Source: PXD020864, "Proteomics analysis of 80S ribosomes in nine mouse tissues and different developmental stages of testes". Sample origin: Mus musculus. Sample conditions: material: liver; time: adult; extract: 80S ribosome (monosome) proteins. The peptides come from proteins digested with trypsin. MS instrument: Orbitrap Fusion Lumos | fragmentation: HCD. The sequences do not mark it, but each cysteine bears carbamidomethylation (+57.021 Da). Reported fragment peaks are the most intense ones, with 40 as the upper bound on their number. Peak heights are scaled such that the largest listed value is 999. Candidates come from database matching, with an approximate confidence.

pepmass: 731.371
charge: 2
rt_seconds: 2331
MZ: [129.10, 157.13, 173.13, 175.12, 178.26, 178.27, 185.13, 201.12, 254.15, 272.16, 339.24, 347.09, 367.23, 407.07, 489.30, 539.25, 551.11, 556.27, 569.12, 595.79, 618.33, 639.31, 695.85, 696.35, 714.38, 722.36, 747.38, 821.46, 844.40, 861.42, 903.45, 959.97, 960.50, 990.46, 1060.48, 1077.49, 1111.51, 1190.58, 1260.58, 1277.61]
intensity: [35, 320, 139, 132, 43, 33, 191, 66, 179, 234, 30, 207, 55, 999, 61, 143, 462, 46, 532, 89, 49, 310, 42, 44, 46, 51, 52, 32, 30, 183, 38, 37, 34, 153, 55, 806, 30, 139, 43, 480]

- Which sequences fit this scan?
  AISISENEEWKR
Match probability: 99%
Close rivals: none close

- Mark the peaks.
  175.12 [y1+], 489.30 [y3+], 618.33 [y4+], 747.38 [y5+], 861.42 [y6+], 990.46 [y7+], 1077.49 [y8+], 539.25 [y8++], 1190.58 [y9+], 595.79 [y9++], 1277.61 [y10+], 639.31 [y10++], 695.85 [y11++], 185.13 [b2+], 272.16 [b3+], 844.40 [b8+], 1260.58 [y10-NH3+], 254.15 [b3-H2O+], 367.23 [b4-H2O+], 157.13 [a2+], 722.36 [parent-H2O++], 173.13 [internal IS-CO], 201.12 [internal IS], 696.35 [y11++ isotope]